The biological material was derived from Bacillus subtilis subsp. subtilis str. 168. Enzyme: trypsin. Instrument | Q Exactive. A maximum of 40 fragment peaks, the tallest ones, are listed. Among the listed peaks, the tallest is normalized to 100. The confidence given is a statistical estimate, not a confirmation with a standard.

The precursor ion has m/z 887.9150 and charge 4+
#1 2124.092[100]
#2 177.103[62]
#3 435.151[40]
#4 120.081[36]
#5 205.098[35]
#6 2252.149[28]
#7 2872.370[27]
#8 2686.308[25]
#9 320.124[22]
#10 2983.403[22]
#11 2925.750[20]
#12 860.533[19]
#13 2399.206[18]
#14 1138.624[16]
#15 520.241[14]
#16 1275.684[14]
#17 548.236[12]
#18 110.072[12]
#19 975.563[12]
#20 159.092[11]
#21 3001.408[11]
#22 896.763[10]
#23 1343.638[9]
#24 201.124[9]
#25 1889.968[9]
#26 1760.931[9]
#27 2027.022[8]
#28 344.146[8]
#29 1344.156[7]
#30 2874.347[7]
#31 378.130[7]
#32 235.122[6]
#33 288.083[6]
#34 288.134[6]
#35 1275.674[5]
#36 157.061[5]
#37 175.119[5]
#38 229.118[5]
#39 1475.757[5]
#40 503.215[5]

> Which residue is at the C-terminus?
R, that is, arginine.

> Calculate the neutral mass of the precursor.
Computed: 3547.631 Da. Method: (m/z − 1.00728) × 4.

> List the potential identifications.
GFDDIEWGDDFGAPHETAIAEHYDKPVFITR [very high, 99%]

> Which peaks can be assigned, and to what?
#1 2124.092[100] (y18)
#2 177.103[62] (a2)
#3 435.151[40] (b4)
#4 120.081[36] (immonium F)
#5 205.098[35] (b2)
#6 2252.149[28] (y20)
#7 2872.370[27] (y25)
#8 2686.308[25] (y24)
#9 320.124[22] (b3)
#10 2983.403[22] (y26-H2O)
#11 2925.750[20] (n/a)
#12 860.533[19] (y7)
#13 2399.206[18] (y21)
#14 1138.624[16] (y9)
#15 520.241[14] (a5)
#16 1275.684[14] (y10)
#17 548.236[12] (b5)
#18 110.072[12] (immonium H)
#19 975.563[12] (y8)
#20 159.092[11] (immonium W)
#21 3001.408[11] (y26)
#22 896.763[10] (n/a)
#23 1343.638[9] (y24^2)
#24 201.124[9] (internal-DI-CO)
#25 1889.968[9] (y16)
#26 1760.931[9] (y15)
#27 2027.022[8] (y17)
#28 344.146[8] (internal-DDI)
#29 1344.156[7] (n/a)
#30 2874.347[7] (n/a)
#31 378.130[7] (internal-FDD)
#32 235.122[6] (n/a)
#33 288.083[6] (internal-GDD)
#34 288.134[6] (n/a)
#35 1275.674[5] (n/a)
#36 157.061[5] (n/a)
#37 175.119[5] (y1)
#38 229.118[5] (internal-DI)
#39 1475.757[5] (y12)
#40 503.215[5] (n/a)

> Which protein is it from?
Asparagine--tRNA ligase (asnS, P39772), residues 290 to 320.

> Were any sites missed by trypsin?
There are none.

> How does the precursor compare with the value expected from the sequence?
The computed m/z is 887.9153; the error is therefore -0.3 ppm.